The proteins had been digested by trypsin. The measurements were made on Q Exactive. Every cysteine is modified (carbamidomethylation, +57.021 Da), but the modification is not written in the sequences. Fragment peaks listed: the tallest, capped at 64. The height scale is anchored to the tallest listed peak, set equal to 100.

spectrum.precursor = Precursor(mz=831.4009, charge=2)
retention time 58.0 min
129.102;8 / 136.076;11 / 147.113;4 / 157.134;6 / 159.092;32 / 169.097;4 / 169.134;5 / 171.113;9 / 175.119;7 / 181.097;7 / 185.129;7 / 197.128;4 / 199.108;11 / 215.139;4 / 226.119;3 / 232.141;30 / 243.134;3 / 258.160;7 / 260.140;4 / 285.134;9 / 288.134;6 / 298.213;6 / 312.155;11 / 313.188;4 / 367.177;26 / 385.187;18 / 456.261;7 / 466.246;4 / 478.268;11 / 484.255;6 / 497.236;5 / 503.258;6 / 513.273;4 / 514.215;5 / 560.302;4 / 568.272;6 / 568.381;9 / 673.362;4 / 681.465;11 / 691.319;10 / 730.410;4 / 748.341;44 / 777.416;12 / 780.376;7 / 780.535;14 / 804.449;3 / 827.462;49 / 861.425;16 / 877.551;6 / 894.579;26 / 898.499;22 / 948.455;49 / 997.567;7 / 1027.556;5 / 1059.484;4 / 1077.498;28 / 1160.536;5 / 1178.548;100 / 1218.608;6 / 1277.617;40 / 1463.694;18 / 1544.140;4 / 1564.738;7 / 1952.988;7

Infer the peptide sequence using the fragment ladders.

For the precursor at m/z 831.4009 in charge state 2+, the neutral mass is 1660.787 Da.

The y ladder begins at 19.018 (water plus a proton) and is read from the C-terminus:
y1 175.119: +156.101 = R
y2 232.141: +57.022 = G
y? 503.258: +271.117 = possibly D + R (order not shown)
y? 691.319: +188.061 = possibly G + M, or S + T (order not shown)
y? 748.341: +57.022 = G
y? 861.425: +113.084 = L/I
y? 948.455: +87.030 = S
y? 1077.498: +129.043 = E
y? 1178.548: +101.050 = T
y? 1277.617: +99.069 = V
y? 1463.694: +186.077 = W
y? 1564.738: +101.044 = T
From the last y ion to the whole peptide (MH+): 97.06 = P

b series read N-terminus first; origin at a proton (1.007):
b2 199.108: +198.101 = possibly P + T (order not shown)
b3 385.187: +186.079 = W
b4 484.255: +99.068 = V

These steps get as far as PTWVTESLG[188.061 Da][271.117 Da]GR, leaving the gaps open. Each L may be isoleucine.

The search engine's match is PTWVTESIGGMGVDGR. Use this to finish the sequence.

GM weighs 188.062, for the gap of 188.061.
GVD weighs 271.117, for the gap of 271.117.
Its calculated mass is 1660.788 Da, and the precursor gives 1660.787.

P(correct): 0.99
Fragment assignments: 175.119 is y1 | 232.141 is y2 | 503.258 is y5 | 691.319 is y7 | 748.341 is y8 | 861.425 is y9 | 948.455 is y10 | 1077.498 is y11 | 1178.548 is y12 | 1277.617 is y13 | 1463.694 is y14 | 1564.738 is y15 | 199.108 is b2 | 385.187 is b3 | 484.255 is b4 | 1059.484 is y11-H2O | 1160.536 is y12-H2O | 181.097 is b2-H2O | 367.177 is b3-H2O | 466.246 is b4-H2O | 171.113 is a2 | 456.261 is a4 | 260.140 is int(TW-CO) | 288.134 is int(TW) | 159.092 is Imm-W